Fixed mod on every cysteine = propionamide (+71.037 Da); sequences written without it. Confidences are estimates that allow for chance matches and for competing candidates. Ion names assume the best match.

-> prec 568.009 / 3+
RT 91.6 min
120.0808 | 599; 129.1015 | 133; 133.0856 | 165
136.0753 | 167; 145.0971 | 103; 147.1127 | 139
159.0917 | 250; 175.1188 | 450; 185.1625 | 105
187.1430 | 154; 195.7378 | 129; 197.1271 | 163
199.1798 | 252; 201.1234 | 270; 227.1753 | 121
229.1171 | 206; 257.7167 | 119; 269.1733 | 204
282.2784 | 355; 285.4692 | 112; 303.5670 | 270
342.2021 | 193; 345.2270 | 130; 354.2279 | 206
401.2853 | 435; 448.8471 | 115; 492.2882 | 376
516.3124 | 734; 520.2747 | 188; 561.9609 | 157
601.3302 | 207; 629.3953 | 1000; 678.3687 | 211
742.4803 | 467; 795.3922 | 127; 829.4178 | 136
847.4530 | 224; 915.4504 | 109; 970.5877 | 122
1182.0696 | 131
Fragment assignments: 629.40 is y5; 516.31 is y4; 120.08 is F immonium; 742.48 is y6; 175.12 is y1; 401.29 is y3; 201.12 is int(ID-CO); 199.18 is int(IL-CO); 847.45 is b8; 601.33 is b6-H2O; 229.12 is int(ID); 342.20 is int(IDI); 520.27 is b5; 970.59 is y8; 227.18 is int(IL)
Best hit: TGTFIVIDILIDIIR (0.99)
Monoisotopic mass: 1701.0077 Da
Share of listed intensity explained: 56%
Backbone bonds with an ion: 8 of 14
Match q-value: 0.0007
From protein: Tyrosine-protein phosphatase non-receptor type (PTPN11, A0AAA9ST00)
Location: 471-485
Neutral mass: 1701.005 Da

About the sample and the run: Sample species: Bos taurus. Sample conditions: strain: German Holstein; material: kidney cortex and medulla; medium: total mixed ration, 15% crude protein. Cleaved with trypsin. Recorded on Q Exactive HF.